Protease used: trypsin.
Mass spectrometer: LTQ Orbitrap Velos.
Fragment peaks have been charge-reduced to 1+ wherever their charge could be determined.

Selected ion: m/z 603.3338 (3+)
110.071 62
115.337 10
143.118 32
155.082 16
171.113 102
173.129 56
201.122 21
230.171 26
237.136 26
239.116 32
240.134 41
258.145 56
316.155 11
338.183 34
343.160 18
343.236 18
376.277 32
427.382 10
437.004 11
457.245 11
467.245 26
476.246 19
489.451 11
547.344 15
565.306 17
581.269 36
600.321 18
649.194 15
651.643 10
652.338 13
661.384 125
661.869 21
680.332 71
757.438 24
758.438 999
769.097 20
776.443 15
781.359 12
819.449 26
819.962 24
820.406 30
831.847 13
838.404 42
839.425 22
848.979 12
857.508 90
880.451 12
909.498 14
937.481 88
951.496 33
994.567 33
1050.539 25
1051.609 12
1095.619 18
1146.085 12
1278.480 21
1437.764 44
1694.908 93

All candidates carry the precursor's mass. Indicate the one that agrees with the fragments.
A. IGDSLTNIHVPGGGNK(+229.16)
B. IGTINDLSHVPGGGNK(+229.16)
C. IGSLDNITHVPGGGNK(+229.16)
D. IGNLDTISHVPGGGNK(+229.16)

Answer: C
Number of matched b and y ions: 13 for A, 12 for B, 15 for C and 12 for D.

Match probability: 99%
Ions assigned: y(1) +K(+229.16) = 376.28 | y(3) +GN = 547.34 | y(5) +GG = 661.38 | y(6) +P = 758.44 | y(7) +V = 857.51 | y(8) +H = 994.57 | y(9) +T = 1095.62 | y(11)++ +NI = 661.87 | y(12) +D = 1437.76 | y(14)++ +SL = 819.45 | y(15) +G = 1694.91 | b(2) +IG = 171.11 | b(3) +S = 258.15 | b(9) = 951.50 | b(9)++ = 476.25 | b(3)-H2O = 240.13 | b(9)-H2O++ = 467.25 | b(11)-H2O++ = 565.31 | a(2) = 143.12 | int(PG) = 155.08 | int(SL-CO) = 173.13 | int(SL) = 201.12 | int(HV) = 237.14 | int(TH) = 239.12 | int(THV) = 338.18 | int(LDN) = 343.16 | immonium H = 110.07 | cleaved tag = 230.17